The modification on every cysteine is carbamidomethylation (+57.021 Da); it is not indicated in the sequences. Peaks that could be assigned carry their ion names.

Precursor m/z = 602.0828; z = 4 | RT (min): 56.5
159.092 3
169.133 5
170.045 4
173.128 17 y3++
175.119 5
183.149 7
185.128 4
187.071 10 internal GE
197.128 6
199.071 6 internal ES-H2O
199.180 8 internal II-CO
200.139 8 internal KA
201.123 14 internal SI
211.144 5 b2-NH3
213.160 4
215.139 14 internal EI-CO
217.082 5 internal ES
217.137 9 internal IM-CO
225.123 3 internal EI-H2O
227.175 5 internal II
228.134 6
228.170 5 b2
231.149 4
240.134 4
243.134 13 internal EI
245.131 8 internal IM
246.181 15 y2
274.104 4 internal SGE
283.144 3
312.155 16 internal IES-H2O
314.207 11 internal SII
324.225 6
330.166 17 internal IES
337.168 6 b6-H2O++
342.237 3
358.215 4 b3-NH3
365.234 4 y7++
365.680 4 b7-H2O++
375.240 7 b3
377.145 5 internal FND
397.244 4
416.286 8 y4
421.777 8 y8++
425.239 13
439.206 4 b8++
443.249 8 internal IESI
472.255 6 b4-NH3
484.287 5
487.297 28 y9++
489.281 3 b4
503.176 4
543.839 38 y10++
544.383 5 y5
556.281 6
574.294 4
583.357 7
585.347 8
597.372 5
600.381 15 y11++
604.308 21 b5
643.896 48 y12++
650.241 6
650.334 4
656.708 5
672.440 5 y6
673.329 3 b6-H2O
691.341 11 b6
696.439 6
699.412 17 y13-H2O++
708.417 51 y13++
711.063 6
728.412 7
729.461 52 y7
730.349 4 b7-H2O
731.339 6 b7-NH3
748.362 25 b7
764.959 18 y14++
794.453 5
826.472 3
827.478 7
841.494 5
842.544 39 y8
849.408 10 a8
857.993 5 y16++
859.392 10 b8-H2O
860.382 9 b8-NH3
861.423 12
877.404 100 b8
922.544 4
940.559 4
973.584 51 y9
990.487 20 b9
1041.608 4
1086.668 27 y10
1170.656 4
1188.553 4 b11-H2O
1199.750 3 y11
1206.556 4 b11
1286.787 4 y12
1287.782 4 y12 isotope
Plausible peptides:
  KVFNDSGEIESIIMLGQKAVVK [99%]
PTMs: none; Mass error: -0.6 ppm; Cleavages seen: 19 of 21; Protein match: DNA-binding protein modulo (mod, P13469); Taxon: Drosophila melanogaster; Precursor neutral mass: 2404.302 Da; Stretches of unproven order: K1-V2, V21-K22

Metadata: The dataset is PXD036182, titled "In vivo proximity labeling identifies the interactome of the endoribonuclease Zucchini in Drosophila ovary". Taxonomy: Drosophila melanogaster. The protease used was trypsin. Run on Orbitrap Eclipse, fragmented with HCD.